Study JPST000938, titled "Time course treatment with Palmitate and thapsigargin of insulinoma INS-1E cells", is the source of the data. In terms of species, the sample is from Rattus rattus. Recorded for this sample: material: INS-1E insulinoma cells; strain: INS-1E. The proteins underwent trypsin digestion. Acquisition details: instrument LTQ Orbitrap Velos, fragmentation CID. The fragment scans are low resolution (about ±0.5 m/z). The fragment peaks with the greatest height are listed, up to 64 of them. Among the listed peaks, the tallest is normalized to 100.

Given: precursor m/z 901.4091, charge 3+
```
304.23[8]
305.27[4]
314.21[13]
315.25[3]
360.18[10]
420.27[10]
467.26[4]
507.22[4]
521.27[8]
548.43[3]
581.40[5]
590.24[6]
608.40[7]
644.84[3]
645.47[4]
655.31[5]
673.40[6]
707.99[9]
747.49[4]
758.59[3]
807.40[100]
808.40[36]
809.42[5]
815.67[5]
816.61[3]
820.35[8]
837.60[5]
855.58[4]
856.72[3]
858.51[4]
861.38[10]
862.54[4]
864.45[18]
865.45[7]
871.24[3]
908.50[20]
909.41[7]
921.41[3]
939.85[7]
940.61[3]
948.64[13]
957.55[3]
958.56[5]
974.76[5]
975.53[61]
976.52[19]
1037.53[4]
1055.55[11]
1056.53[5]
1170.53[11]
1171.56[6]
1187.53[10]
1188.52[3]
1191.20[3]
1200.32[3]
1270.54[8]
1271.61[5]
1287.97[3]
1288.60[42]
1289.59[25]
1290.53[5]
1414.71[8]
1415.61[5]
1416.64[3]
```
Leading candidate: (+304.21)-DTPENNPDTPFDFTPENYER
Posterior probability: 0.99
Other contenders: nothing close
PTMs: an iTRAQ 8-plex tag on the N-terminus
Formula: C111[13C]7H168N29[15N]O43
Calculated monoisotopic mass: 2701.2087 Da
Matched intensity: 76%
Backbone bonds with an ion: 14 of 19
From protein: NADH dehydrogenase [ubiquinone] flavoprotein 2, mitochondrial (Ndufv2, P19234)
Neutral mass: 2701.205 Da
Fragment matches:
```
304.23[8] (y2)
305.27[4] (unassigned)
314.21[13] (unassigned)
315.25[3] (unassigned)
360.18[10] (unassigned)
420.27[10] (b1)
467.26[4] (y3)
507.22[4] (unassigned)
521.27[8] (b2)
548.43[3] (unassigned)
581.40[5] (y4)
590.24[6] (unassigned)
608.40[7] (unassigned)
644.84[3] (unassigned)
645.47[4] (unassigned)
655.31[5] (unassigned)
673.40[6] (unassigned)
707.99[9] (y11^2)
747.49[4] (b4)
758.59[3] (unassigned)
807.40[100] (y6)
808.40[36] (y6+i)
809.42[5] (unassigned)
815.67[5] (unassigned)
816.61[3] (unassigned)
820.35[8] (unassigned)
837.60[5] (unassigned)
855.58[4] (unassigned)
856.72[3] (unassigned)
858.51[4] (unassigned)
861.38[10] (b5)
862.54[4] (b5+i)
864.45[18] (y14^2)
865.45[7] (unassigned)
871.24[3] (unassigned)
908.50[20] (y7)
909.41[7] (y7+i)
921.41[3] (y15^2)
939.85[7] (unassigned)
940.61[3] (unassigned)
948.64[13] (b14^2)
957.55[3] (b6-H2O)
958.56[5] (b6-NH3)
974.76[5] (unassigned)
975.53[61] (b6)
976.52[19] (b6+i)
1037.53[4] (y8-H2O)
1055.55[11] (y8)
1056.53[5] (y8+i)
1170.53[11] (y9)
1171.56[6] (y9+i)
1187.53[10] (b8)
1188.52[3] (b8+i)
1191.20[3] (b18-H2O^2)
1200.32[3] (unassigned)
1270.54[8] (b9-H2O)
1271.61[5] (unassigned)
1287.97[3] (unassigned)
1288.60[42] (b9)
1289.59[25] (b9+i)
1290.53[5] (unassigned)
1414.71[8] (y11)
1415.61[5] (y11+i)
1416.64[3] (unassigned)
```